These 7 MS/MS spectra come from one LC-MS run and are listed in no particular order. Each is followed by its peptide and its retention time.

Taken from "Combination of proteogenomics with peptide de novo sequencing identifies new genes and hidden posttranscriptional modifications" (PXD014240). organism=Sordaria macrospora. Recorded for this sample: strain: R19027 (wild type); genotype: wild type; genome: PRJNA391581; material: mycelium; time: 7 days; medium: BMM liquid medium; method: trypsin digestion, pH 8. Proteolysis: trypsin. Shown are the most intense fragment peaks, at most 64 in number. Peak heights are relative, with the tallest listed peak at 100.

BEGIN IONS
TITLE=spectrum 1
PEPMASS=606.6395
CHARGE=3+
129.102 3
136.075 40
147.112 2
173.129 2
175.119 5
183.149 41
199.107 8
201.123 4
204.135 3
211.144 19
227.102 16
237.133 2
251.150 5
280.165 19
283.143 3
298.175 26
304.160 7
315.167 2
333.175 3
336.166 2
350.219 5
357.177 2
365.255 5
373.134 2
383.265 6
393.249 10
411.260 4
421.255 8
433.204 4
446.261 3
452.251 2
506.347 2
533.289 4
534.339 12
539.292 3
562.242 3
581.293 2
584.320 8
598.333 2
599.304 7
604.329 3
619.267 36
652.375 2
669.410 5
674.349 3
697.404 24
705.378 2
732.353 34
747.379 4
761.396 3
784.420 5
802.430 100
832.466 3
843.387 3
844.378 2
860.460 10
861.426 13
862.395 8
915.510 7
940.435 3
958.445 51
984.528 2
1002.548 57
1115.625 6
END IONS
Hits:
  IHVALYYPELGEEER (almost certain, 99%)
Fragment ions:
136.08	immonium Y
175.12	y1
251.15	b2
304.16	y2
350.22	b3
421.26	b4
433.20	y3
506.35	a5
534.34	b5
562.24	y4
619.27	y5
669.41	a6
697.40	b6
732.35	y6
832.47	a7
843.39	y7-18
860.46	b7
940.44	y8-18
958.45	y8
Likely interfering peptide: PISIPTASLEGK, charge 2, m/z 606.84; its peaks: y1 147.11, y2 204.14, b2 211.14, b3 298.18, y3 333.18, b4 411.26, y4 446.26, y5 533.29, y6 604.33, y7 705.38, y8 802.43, y9 915.51, y10 1002.55, y11 1115.63
Recorded at 56.1 min

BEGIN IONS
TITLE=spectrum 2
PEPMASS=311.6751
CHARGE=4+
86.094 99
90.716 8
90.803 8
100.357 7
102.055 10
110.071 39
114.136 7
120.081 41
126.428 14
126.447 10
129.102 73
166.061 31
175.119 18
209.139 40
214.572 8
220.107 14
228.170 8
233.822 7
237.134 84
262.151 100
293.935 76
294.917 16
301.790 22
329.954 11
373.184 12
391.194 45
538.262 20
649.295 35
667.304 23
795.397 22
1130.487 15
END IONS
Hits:
  LVHVKEFESR (almost certain, 99%)
Fragment ions:
86.09	immonium L/I
102.06	immonium E
110.07	immonium H
120.08	immonium F
175.12	y1
209.14	int VH-28
228.17	int VK
237.13	int VH
262.15	y2
373.18	y3-18
391.19	y3
538.26	y4
649.30	y5-18
667.30	y5
795.40	y6
Recorded at 11.8 min

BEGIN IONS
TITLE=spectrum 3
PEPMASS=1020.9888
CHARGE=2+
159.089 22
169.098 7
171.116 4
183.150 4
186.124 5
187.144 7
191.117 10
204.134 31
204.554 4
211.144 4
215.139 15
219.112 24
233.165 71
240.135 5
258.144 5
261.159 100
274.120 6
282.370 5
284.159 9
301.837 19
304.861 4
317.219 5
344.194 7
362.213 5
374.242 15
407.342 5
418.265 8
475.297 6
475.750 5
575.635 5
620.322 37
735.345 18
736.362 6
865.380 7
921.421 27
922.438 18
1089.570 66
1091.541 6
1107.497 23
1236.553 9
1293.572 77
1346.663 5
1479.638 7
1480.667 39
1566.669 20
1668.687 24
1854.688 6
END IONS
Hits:
  IFLTSWGEWWDSDTIGK (almost certain, 99%)
Fragment ions:
159.09	immonium W
186.12	y2-18
187.14	int LT-28
204.13	y2
215.14	int LT
233.17	a2
261.16	b2
274.12	int SW
317.22	y3
374.24	b3
418.27	y4
475.30	b4
620.32	y6
735.35	y7
921.42	y8
1107.50	y9
1236.55	y10
1293.57	y11
1479.64	y12
1566.67	y13
Recorded at 98.5 min

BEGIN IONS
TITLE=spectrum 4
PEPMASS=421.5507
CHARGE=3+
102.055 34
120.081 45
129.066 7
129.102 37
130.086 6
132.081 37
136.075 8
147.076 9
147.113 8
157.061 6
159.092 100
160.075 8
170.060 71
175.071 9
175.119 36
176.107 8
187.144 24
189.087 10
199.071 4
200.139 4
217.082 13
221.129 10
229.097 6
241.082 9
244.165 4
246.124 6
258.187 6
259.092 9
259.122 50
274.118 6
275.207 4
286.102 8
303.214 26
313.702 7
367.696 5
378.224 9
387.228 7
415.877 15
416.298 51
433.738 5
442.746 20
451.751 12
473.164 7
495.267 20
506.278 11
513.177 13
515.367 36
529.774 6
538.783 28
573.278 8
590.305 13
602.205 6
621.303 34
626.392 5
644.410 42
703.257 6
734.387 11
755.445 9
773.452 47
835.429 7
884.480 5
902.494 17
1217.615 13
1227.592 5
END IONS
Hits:
  WSSEEEVLKR (almost certain, 99%)
Fragment ions:
102.06	immonium E
147.08	int SS-28
157.06	int SS-18
159.09	immonium W
175.07	int SS
175.12	y1
189.09	int SE-28
199.07	int SE-18
200.14	y3-17(2+)
217.08	int SE
241.08	int EE-18
246.12	a2
258.19	y4(2+)
259.09	int EE
274.12	b2
303.21	y2
313.70	y5-18(2+)
378.22	y6-18(2+)
387.23	y6(2+)
415.88	prec-17(3+)
416.30	y3
442.75	y7-18(2+)
451.75	y7(2+)
495.27	y8(2+)
515.37	y4
529.77	y9-18(2+)
538.78	y9(2+)
626.39	y5-18
644.41	y5
755.45	y6-18
773.45	y6
884.48	y7-18
902.49	y7
Likely interfering peptide: KSWNGQFTIDC(+57.02)AKK, charge 4, m/z 421.46; its peaks: y1 147.11, y2 275.21, y4 506.28, b5 573.28, y5 621.30, y6 734.39, y7 835.43
Recorded at 23.4 min

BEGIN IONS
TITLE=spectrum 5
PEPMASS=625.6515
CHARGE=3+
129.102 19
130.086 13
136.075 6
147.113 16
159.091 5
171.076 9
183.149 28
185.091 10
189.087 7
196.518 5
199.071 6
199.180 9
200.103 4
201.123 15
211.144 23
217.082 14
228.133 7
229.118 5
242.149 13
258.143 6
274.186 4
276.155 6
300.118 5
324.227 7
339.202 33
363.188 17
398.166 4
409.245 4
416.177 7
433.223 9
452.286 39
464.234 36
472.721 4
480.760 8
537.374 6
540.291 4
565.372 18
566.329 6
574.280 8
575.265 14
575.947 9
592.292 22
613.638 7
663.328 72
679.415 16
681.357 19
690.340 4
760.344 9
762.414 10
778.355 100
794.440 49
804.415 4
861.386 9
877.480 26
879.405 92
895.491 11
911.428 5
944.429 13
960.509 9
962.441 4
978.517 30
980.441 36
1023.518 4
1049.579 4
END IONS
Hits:
  LPLQLNDTTTDAQTSEK (almost certain, 99%)
Fragment ions:
129.10	y1-18
130.09	y1-17
147.11	y1
171.08	int TS-18
183.15	a2
189.09	int TS
199.07	int DT-18
200.10	int AQ
211.14	b2
217.08	int DT
228.13	int LN
242.15	int LQ
258.14	y2-18
276.16	y2
324.23	b3
339.20	int PLQ
363.19	y3
416.18	int TDAQ
452.29	b4
464.23	y4
537.37	a5
565.37	b5
566.33	int PLQLN
574.28	y5-18
575.27	y5-17
592.29	y5
663.33	y6
679.42	b6
681.36	int PLQLND
760.34	y7-18
778.36	y7
794.44	b7
861.39	y8-18
877.48	b8-18
879.41	y8
895.49	b8
962.44	y9-18
978.52	b9-18
980.44	y9
Recorded at 44.4 min

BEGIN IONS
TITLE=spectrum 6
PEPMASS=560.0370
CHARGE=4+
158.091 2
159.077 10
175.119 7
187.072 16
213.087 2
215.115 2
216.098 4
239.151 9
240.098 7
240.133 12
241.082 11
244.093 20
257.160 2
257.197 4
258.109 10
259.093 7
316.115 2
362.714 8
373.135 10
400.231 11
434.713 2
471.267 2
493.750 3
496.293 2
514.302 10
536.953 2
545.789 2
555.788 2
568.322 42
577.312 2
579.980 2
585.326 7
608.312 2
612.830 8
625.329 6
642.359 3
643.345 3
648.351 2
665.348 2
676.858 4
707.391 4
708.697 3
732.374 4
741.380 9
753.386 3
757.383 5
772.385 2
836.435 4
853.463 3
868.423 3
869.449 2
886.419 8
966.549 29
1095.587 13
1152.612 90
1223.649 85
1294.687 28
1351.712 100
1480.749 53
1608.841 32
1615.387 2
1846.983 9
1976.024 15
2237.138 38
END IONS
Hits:
  GGEEQKKEGAAGELERPAPAGR (almost certain, 99%)
Fragment ions:
158.09	y1-17
159.08	int GE-28
175.12	y1
187.07	int GE
215.12	y2-17
216.10	a3
240.10	int EQ-18
240.13	int APA
241.08	int EE-18
244.09	b3
257.16	int QK
257.20	int KK
258.11	int EQ
259.09	int EE
316.12	int GEE
362.71	y7(2+)
373.14	b4
400.23	y4
434.71	b8-18(2+)
471.27	y5
514.30	int EQKK
536.95	y16(3+)
568.32	y6
665.35	y19(3+)
707.39	y7-17
757.38	b7
836.44	y8-17
853.46	y8
868.42	b8-18
886.42	b8
966.55	y9
1095.59	y10
1152.61	y11
1223.65	y12
1294.69	y13
1351.71	y14
1480.75	y15
1608.84	y16
1846.98	y18-18
1976.02	y19-18
2237.14	prec
Recorded at 8.0 min

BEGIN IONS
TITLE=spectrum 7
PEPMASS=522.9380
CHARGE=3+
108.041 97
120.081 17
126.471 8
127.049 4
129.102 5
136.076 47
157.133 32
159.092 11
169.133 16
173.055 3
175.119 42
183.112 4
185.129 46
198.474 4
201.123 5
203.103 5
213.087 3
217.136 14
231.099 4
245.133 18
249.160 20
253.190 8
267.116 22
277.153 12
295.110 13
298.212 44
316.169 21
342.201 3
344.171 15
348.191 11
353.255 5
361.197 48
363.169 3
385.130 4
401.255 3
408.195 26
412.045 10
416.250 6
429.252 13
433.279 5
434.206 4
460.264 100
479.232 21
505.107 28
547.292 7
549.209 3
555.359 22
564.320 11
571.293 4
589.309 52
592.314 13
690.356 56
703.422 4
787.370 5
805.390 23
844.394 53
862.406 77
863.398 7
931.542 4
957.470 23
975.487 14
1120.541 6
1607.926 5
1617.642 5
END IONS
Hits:
  LALMYLGDTEVWR (almost certain, 99%)
Fragment ions:
136.08	immonium Y
157.13	a2
159.09	immonium W
173.06	int GD
175.12	y1
185.13	b2
203.10	int TE-28
213.09	int TE-18
217.14	int LM-28
231.10	int TE
245.13	int LM
249.16	int YL-28
267.12	int MY-28
277.15	int YL
295.11	int MY
298.21	b3
316.17	int ALM
344.17	y2-17
361.20	y2
401.26	a4
408.20	int LMY
429.25	b4
460.26	y3
479.23	int ALMY
564.32	a5
571.29	y4-18
589.31	y4
592.31	b5
690.36	y5
787.37	y6-18
805.39	y6
844.39	y7-18
862.41	y7
957.47	y8-18
975.49	y8
1120.54	y9-18
Recorded at 81.5 min